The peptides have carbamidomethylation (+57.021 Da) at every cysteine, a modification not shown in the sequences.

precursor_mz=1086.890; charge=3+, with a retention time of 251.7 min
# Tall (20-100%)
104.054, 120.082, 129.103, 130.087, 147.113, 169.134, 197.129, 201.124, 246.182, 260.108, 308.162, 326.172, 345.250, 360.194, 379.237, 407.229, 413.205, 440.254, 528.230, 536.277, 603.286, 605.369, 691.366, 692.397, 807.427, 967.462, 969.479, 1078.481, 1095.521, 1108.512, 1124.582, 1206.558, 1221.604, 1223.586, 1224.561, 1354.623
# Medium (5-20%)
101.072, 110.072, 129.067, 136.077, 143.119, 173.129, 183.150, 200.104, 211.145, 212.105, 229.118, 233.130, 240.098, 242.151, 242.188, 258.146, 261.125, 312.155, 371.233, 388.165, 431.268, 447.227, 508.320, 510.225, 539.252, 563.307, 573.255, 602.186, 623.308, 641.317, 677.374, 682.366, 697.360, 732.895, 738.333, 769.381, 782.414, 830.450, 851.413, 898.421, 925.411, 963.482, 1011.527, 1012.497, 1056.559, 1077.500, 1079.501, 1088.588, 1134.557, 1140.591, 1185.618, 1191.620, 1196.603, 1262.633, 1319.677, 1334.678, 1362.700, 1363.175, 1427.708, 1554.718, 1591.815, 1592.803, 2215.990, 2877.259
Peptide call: [-17.0265]-QVPVESDLQEIIKEISIMQQCDSPYVVK (99%)
Molecular formula: C143H232N34O48S2
Monoisotopic mass: 3257.6200 Da
Share of listed intensity explained: 72%
Backbone bonds with an ion: 23 of 27
Protein: Serine/threonine-protein kinase 3 (STK3, Q13188)
Position in protein: 57-84
Taxon: Homo sapiens
Residues the ladder does not order: Q1-P3, K13-E14, S16-I17
Ion assignments: 101.072 Imm-Q; 104.054 Imm-M; 129.103 y(1)-H2O; 130.087 y(1)-NH3; 136.077 Imm-Y; 147.113 y(1); 169.134 internal VP-CO; 173.129 y(3)++; 197.129 internal VP; 201.124 internal IS; 229.118 internal VE; 233.130 internal PY-CO; 242.151 internal LQ; 242.188 internal IK; 246.182 y(2); 258.146 internal KE; 260.108 internal MQ; 261.125 internal PY; 308.162 b(3); 326.172 internal PVE; 345.250 y(3); 360.194 internal PYV; 371.233 internal IKE; 379.237 a(4); 388.165 internal MQQ; 407.229 b(4); 413.205 internal PVES; 447.227 internal SPYV; 508.320 y(4); 528.230 internal PVESD; 536.277 b(5); 539.252 y(9)-H2O++; 603.286 y(10)-H2O++; 605.369 y(5); 623.308 b(6); 641.317 internal PVESDL; 692.397 y(6); 738.333 b(7); 807.427 y(7); 851.413 b(8); 967.462 y(8); 1077.500 y(9)-H2O; 1078.481 y(9)-NH3; 1095.521 y(9); 1108.512 b(10); 1140.591 y(19)++; 1206.558 y(10)-NH3; 1221.604 b(11); 1223.586 y(10); 1334.678 b(12); 1354.623 y(11); 1554.718 y(13); 1591.815 b(14)

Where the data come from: The sample was taken from Homo sapiens. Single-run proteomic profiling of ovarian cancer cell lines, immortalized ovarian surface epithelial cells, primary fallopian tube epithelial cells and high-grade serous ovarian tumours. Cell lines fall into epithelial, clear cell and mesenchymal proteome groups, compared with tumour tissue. Recorded for this sample: material: cell line; strain: IOSE397. Enzymatic digestion was performed using trypsin. Fragmentation type: HCD.